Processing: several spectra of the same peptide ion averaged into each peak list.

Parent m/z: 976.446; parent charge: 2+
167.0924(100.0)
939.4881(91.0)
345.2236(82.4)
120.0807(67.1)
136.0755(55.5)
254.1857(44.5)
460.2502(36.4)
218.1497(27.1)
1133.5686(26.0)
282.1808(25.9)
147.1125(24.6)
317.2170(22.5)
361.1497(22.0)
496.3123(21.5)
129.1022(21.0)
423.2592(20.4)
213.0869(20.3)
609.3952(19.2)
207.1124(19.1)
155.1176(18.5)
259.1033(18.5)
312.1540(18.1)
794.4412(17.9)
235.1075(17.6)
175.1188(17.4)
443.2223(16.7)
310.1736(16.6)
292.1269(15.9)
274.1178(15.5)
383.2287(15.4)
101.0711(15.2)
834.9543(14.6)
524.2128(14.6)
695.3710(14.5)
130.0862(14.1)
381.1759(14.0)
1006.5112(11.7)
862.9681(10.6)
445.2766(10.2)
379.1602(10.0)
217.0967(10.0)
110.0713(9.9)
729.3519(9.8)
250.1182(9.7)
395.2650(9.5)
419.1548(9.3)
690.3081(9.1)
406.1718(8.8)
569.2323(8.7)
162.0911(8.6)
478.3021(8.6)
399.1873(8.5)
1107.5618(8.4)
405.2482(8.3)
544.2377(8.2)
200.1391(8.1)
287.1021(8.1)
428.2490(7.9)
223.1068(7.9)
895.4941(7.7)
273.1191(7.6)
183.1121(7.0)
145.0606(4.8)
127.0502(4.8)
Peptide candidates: {"FSGNYGNMT[Carbamidomethyl]EVSYQVAK": 0.99}
PTMs: carbamidomethylation on T9; Formula: C85H126N22O29S; Calculated monoisotopic mass: 1950.8782 Da; Cleavages seen: 10 of 16; Protein's organism: Escherichia coli; Stretches of unproven order: F1-S2, G6-E10, S12-Y13
Explained peaks:
  120.0807 immonium F
  136.0755 immonium Y
  218.1497 y2
  147.1125 y1
  317.2170 y3
  361.1497 internal-SYQ-H2O
  129.1022 y1-H2O
  207.1124 a2
  259.1033 internal-SGN
  794.4412 y7
  235.1075 b2
  292.1269 b3
  274.1178 b3-H2O
  101.0711 immonium Q
  695.3710 y6
  130.0862 y1-NH3
  445.2766 y4
  379.1602 internal-SYQ
  217.0967 b2-H2O
  419.1548 internal-MT[Carbamidomethyl]E
  406.1718 b4
  569.2323 b5
  200.1391 y2-H2O
  428.2490 y4-NH3

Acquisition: This one is from Escherichia coli. Fragmentation method: HCD.